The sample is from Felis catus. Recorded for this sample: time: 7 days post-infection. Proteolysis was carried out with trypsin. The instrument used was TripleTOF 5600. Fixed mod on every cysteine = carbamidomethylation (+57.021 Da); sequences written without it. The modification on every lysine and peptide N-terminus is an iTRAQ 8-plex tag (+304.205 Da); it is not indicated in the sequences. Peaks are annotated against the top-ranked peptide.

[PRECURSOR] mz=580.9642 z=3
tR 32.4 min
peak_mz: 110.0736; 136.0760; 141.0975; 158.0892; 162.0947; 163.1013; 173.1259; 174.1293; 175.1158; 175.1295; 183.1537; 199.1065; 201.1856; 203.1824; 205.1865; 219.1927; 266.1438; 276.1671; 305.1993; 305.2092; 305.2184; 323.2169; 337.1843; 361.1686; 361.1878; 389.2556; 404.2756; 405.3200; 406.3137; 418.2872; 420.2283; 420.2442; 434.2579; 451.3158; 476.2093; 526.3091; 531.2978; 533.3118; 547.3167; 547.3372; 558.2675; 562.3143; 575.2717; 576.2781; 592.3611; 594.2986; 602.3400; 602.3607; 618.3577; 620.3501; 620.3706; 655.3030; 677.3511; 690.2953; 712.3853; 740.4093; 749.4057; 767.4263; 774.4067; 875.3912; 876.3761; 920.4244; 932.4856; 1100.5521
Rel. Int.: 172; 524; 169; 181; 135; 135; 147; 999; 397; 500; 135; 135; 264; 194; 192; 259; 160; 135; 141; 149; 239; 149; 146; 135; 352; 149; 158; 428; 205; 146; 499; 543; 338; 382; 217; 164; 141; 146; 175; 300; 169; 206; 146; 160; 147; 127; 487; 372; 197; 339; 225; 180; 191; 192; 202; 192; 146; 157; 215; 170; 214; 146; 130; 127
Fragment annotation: 175.1158 y(1) +R | 361.1878 y(3) +GE | 476.2093 y(4) +D | 575.2717 y(5) +V | 690.2953 y(6) +D | 875.3912 y(8) +GQ | 420.2442 b(1) +D | 620.3501 b(3) +LS | 767.4263 b(4) +F | 602.3400 b(3)-H2O | 749.4057 b(4)-H2O | 592.3611 a(3)
Candidates:
1) DLSFVGQDVDGER, 99%
Precursor mass error: +4.3 ppm | Source protein: CTP synthase (CTPS2, A0ABI7W2S4) | Protein positions: 542-554 | Protein's organism: Felis catus | Measured neutral mass: 1739.871 Da